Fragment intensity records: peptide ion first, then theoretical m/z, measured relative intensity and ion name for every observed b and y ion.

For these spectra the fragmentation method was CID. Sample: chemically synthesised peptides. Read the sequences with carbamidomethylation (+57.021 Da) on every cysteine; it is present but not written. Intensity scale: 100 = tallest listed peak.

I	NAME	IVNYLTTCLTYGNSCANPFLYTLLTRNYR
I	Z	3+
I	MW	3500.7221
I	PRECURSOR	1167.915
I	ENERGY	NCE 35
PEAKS
1080.536 100 = y18(2+); 1212.592 51 = y20(2+); 1450.197 46 = y24(2+); 1349.149 37 = y22(2+); 778.933 30 = y12(2+)
1399.693 30 = b12; 1052.026 26 = y17(2+); 1506.739 16 = y25(2+); 951.488 15 = y15(2+); 835.954 14 = y13(2+)
995.004 11 = y16(2+); 871.473 10 = y14(2+); 1269.134 9 = y21(2+); 600.330 8 = y9(2+); 518.799 6 = y8(2+)
1078.560 6 = b9; 1342.671 6 = b11; 965.476 5 = b8; 490.266 3 = b4; 603.350 3 = b5
656.872 3 = y10(2+); 805.445 3 = b7; 411.733 2 = y6(2+); 1513.736 2 = b13; 1600.768 2 = b14
1945.878 2 = b17; 468.275 1 = y7(2+); 704.398 1 = b6; 709.374 1 = y5; 730.406 1 = y11(2+)
935.542 1 = y7; 1036.590 1 = y8; 1179.608 1 = b10; 1582.781 1 = b27(2+); 1588.271 1 = y26(2+)

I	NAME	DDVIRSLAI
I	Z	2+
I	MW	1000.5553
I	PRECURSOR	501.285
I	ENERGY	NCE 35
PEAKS
870.468 100 = b8; 435.738 80 = b8(2+); 799.431 79 = b7; 672.440 48 = y6; 559.356 36 = y5
203.139 31 = y2; 330.130 23 = b3; 443.214 17 = b4; 599.315 15 = b5; 771.509 15 = y7
386.258 14 = y7(2+); 403.255 8 = y4; 231.061 6 = b2; 443.771 5 = y8(2+); 686.347 4 = b6
400.219 3 = b7(2+); 316.223 1 = y3

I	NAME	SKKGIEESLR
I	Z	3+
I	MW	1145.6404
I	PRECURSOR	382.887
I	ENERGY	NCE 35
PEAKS
466.264 100 = y8(2+); 504.278 91 = y4; 375.235 74 = y3; 373.706 43 = y6(2+); 175.119 31 = y1
530.311 26 = y9(2+); 288.203 23 = y2; 322.192 23 = b6(2+); 633.320 23 = y5; 257.671 14 = b5(2+)
514.335 14 = b5; 216.134 11 = b2; 486.772 11 = b9(2+); 344.229 9 = b3; 401.251 9 = b4
201.129 6 = b4(2+); 430.230 6 = b8(2+); 317.164 3 = y5(2+); 643.377 3 = b6; 803.426 3 = y7

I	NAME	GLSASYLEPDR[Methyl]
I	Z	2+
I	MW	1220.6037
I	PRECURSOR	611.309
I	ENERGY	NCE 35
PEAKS
530.257 100 = y4; 401.214 92 = y3; 643.341 87 = y5; 579.277 64 = b6; 821.404 53 = b8
692.361 45 = b7; 806.404 45 = y6; 893.436 42 = y7; 526.256 34 = y9(2+); 416.214 13 = b5
403.706 12 = y6(2+); 964.473 10 = y8; 447.222 9 = y7(2+); 1051.505 9 = y9; 1033.484 8 = b10
189.135 7 = y1; 582.798 6 = y10(2+); 329.182 4 = b4; 258.145 3 = b3; 304.162 2 = y2
482.740 2 = y8(2+); 918.457 2 = b9; 322.174 1 = y5(2+)

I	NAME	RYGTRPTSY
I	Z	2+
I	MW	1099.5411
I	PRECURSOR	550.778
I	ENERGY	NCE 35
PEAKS
460.241 100 = b8(2+); 944.447 61 = y8; 467.214 49 = y4; 634.342 42 = b5; 781.384 40 = y7
317.675 37 = b5(2+); 269.113 25 = y2; 478.241 19 = b4; 182.081 17 = y1; 416.725 13 = b7(2+)
320.172 6 = b2; 377.193 6 = b3; 724.362 5 = y6; 370.161 4 = y3; 623.315 4 = y5
366.201 2 = b6(2+); 919.474 2 = b8

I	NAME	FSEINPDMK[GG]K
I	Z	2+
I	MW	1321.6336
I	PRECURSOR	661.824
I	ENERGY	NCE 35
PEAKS
732.371 100 = y5; 846.414 78 = y6; 959.498 22 = y7; 591.277 21 = b5; 364.150 17 = b3
477.234 15 = b4; 520.291 15 = y3; 544.774 14 = y8(2+); 588.771 11 = b9(2+); 1176.535 8 = b9
635.318 7 = y4; 803.357 7 = b7; 389.251 6 = y2; 1088.541 5 = y8; 235.108 4 = b2
423.711 2 = y6(2+); 480.253 2 = y7(2+); 934.398 2 = b8; 1175.573 2 = y9

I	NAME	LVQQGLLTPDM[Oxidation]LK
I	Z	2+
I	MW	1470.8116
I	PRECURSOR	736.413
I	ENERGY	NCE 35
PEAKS
619.312 100 = y5; 720.360 81 = y6; 853.514 46 = b8; 833.444 45 = y7; 630.337 34 = y11(2+)
752.466 30 = b7; 1003.549 25 = y9; 639.382 20 = b6; 1131.608 14 = y10; 946.528 8 = y8
341.218 5 = b3; 469.277 5 = b4; 526.298 5 = b5; 1325.713 4 = b12; 407.232 3 = y3
679.871 3 = y12(2+); 1259.666 3 = y11; 522.259 2 = y4; 1065.594 2 = b10; 1212.629 2 = b11

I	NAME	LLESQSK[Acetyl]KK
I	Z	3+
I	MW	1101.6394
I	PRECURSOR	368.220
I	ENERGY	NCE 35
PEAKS
438.743 100 = y7(2+); 495.285 32 = y8(2+); 227.175 12 = b2; 356.218 2 = b3; 374.222 2 = y6(2+)

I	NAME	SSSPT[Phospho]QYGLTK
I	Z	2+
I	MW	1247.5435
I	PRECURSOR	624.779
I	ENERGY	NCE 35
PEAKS
494.231 100 = y8(2+); 537.747 94 = y9(2+); 581.329 23 = y5; 987.455 23 = y8; 445.705 15 = y7(2+)
418.266 14 = y4; 1074.487 12 = y9; 248.160 11 = y2; 540.170 9 = b5; 709.388 7 = y6
890.402 7 = y7; 361.245 6 = y3; 668.229 6 = b6; 1001.398 5 = b9; 355.198 3 = y6(2+)
359.156 3 = b4; 831.292 3 = b7; 1102.445 3 = b10; 262.103 2 = b3; 888.313 2 = b8

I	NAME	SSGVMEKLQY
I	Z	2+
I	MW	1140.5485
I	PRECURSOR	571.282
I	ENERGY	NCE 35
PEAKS
480.745 100 = b9(2+); 811.402 92 = y6; 960.482 92 = b9; 832.423 33 = b8; 182.081 31 = y1
331.161 30 = b4; 680.361 30 = y5; 462.202 23 = b5; 551.319 17 = y4; 967.492 13 = y8
310.140 12 = y2; 591.244 11 = b6; 416.715 8 = b8(2+); 719.339 8 = b7; 232.093 7 = b3
423.224 7 = y3; 406.205 5 = y6(2+); 484.250 5 = y8(2+); 910.470 5 = y7; 527.766 4 = y9(2+)
455.739 3 = y7(2+); 175.071 2 = b2

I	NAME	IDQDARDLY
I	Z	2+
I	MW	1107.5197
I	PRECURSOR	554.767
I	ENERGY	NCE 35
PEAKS
927.453 100 = b8; 440.712 51 = y7(2+); 464.230 51 = b8(2+); 880.416 36 = y7; 814.369 35 = b7
752.357 34 = y6; 182.081 32 = y1; 637.330 21 = y5; 229.118 20 = b2; 407.688 16 = b7(2+)
995.443 15 = y8; 472.204 14 = b4; 699.342 14 = b6; 566.293 13 = y4; 357.177 9 = b3
295.165 7 = y2; 498.225 5 = y8(2+); 543.241 5 = b5; 350.175 3 = b6(2+); 410.192 3 = y3

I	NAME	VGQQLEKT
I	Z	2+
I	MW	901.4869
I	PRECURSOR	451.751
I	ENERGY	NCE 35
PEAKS
655.341 100 = b6; 373.706 66 = y6(2+); 248.160 53 = y2; 783.436 49 = b7; 377.203 32 = y3
413.214 32 = b4; 803.426 32 = y7; 526.298 30 = b5; 490.287 26 = y4; 618.346 26 = y5
285.156 21 = b3; 392.222 19 = b7(2+); 746.404 19 = y6; 157.097 11 = b2; 402.217 4 = y7(2+)